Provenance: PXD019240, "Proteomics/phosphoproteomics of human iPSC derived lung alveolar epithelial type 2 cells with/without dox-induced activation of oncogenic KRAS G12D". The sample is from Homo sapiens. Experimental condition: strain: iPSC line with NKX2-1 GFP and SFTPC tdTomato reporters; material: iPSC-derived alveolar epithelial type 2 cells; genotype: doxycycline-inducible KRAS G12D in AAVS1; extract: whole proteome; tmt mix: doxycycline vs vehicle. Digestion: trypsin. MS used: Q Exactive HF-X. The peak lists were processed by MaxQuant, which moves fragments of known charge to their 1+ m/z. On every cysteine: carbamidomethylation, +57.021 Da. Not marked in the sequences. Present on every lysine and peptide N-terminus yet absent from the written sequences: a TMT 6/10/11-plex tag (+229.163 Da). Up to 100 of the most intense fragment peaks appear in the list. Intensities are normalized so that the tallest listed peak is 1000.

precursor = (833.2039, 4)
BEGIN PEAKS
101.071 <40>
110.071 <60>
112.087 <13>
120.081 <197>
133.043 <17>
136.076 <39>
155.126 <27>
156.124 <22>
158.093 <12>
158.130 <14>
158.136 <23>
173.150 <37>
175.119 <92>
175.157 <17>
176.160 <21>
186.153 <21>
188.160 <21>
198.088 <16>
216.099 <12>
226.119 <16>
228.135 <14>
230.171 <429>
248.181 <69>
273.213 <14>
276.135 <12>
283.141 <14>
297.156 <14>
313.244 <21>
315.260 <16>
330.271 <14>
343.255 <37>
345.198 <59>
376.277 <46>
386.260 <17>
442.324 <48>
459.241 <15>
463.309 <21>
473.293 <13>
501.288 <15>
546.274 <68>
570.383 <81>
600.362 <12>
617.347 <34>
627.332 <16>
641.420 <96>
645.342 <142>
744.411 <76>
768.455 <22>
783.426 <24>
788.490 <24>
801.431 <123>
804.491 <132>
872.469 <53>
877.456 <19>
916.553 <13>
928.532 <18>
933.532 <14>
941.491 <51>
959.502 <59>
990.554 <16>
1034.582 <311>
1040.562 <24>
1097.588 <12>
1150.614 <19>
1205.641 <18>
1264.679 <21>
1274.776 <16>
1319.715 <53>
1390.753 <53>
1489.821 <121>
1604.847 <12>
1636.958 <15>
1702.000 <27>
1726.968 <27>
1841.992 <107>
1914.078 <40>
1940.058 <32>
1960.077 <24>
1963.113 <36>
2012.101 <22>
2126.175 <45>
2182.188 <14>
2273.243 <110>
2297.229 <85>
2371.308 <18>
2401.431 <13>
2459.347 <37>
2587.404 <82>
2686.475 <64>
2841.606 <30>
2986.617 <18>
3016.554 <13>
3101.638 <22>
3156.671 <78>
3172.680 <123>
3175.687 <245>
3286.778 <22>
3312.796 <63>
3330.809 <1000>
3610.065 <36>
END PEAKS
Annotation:
175.12  y1
804.49  y5
933.53  y6
1034.58  y7
1319.72  y10
1390.75  y11
1489.82  y12
1604.85  y13
2371.31  y17
345.20  b1
459.24  b3
546.27  b4
645.34  b5
744.41  b6
801.43  b7
872.47  b8
959.50  b9
1205.64  b11
1940.06  b15
158.09  y1-NH3
627.33  b5-H2O
783.43  b7-H2O
941.49  b9-H2O
1040.56  b10-H2O
617.35  a5
198.09  internal-GAS-H2O
216.10  internal-GAS
228.14  internal-VGA
101.07  immonium Q
112.09  immonium R-NH3
120.08  immonium F
136.08  immonium Y
230.17  intact tag
Candidates:
1. DGGSVVGASVFYKDVAGLDTEGSKQR | 99%
Formula: C137[13C]12H240N35[15N]3O47; Monoisotopic mass: 3328.7872 Da; Share of listed intensity explained: 41%; Taxon: Homo sapiens; Precursor neutral mass: 3328.786 Da; Order taken from the database: V10-F11, Y12-K13, G17-D19, G22-Q25